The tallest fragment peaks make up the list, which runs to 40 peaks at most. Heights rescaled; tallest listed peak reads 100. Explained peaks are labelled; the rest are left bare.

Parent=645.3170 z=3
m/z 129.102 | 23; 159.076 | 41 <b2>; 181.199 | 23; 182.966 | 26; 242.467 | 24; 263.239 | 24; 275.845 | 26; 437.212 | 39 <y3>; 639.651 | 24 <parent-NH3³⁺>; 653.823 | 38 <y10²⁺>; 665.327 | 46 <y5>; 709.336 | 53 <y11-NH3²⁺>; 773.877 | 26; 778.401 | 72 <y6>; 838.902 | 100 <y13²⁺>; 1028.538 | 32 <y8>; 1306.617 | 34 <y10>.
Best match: TGVNQQYDHILDIFDR (strong, 90%)
Elemental formula: C85H128N24O28 | Calculated mass: 1932.9330 Da | Error: -2.0 ppm | Intensity explained: 74% | Cleavages seen: 7 of 15 | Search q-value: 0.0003 | From protein: F-box C protein (fbxc-52, O61206) | Organism: Caenorhabditis elegans | Order not fixed by the main ion series: T1-G2, N4-Q6, Y7-D8, H9-I10, D12-I13, F14-R16

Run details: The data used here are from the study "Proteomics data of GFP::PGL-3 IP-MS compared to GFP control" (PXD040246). Sample species: Caenorhabditis elegans. Sample conditions: material: embryos; treatment: heat stress (26 °C); extract: GFP-Trap immunoprecipitation. The peptides result from digestion with trypsin. Fragmentation was carried out by HCD, with Orbitrap Exploris 480 as the instrument.